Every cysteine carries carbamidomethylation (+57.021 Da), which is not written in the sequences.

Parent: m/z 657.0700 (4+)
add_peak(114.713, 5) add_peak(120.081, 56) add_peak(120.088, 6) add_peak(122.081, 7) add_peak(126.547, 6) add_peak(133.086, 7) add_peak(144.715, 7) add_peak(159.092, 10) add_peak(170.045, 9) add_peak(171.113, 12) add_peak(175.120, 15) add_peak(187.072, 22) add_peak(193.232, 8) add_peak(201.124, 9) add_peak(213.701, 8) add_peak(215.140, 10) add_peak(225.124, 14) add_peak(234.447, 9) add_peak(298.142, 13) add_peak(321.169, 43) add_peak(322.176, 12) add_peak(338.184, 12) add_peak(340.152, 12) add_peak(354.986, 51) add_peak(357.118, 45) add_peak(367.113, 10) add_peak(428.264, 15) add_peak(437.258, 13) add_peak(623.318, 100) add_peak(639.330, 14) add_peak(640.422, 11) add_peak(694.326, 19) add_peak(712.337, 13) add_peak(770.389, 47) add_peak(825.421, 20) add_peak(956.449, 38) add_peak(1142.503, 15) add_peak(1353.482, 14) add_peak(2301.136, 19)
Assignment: ELDPAWLMVDTVIGEGEFGEVYR
Probability: 90%
Alternative assignments: none close
Elemental formula: C119H177N27O38S
Error: +1.5 ppm
Matched intensity: 58%
Cleavages seen: 9 of 22
From protein: Ephrin type-A receptor 1 (EPHA1, P21709)
Location: 618-640
Organism: Homo sapiens
Observed mass: 2624.251 Da
Marked peaks:
  120.081 imm F
  159.092 imm W
  171.113 internal IG
  175.120 y1
  187.072 internal GE
  201.124 internal TV
  215.140 a2
  225.124 b2-18
  338.184 y2
  340.152 b3-18
  437.258 y3
  623.318 y5
  694.326 b6-18
  712.337 b6
  770.389 y6
  825.421 b7
  956.449 b8
  1142.503 y10

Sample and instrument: The sample was prepared from Homo sapiens. Peptides were generated by digestion with trypsin. The experiment used HCD for fragmentation.